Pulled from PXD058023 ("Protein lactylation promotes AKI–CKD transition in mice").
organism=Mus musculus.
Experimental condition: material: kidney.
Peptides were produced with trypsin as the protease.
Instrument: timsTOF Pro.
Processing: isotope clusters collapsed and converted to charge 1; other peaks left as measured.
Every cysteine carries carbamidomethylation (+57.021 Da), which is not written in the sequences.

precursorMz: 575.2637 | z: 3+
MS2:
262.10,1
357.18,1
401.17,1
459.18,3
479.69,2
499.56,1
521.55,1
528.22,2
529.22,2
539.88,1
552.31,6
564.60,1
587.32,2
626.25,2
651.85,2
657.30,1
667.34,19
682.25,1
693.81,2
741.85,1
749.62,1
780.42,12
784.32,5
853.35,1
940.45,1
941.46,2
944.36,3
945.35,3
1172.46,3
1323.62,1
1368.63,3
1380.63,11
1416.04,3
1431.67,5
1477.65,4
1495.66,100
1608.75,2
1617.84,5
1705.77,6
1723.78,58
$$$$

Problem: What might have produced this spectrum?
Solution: DIDGHM(ox)VCLDK(hib)YR, 0.90

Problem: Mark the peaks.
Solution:
401.17	b4
529.22	b9++
552.31	y3
667.34	y4
693.81	b11++
780.42	y5
784.32	b7
940.45	y6
944.36	b8
1172.46	b10
1323.62	y9
1380.63	y10
1477.65	y11-H2O
1495.66	y11
1608.75	y12
1723.78	precursor

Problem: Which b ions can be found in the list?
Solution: b4, b7, b8, b9, b10 and b11.

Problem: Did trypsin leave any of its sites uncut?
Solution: No missed cleavages.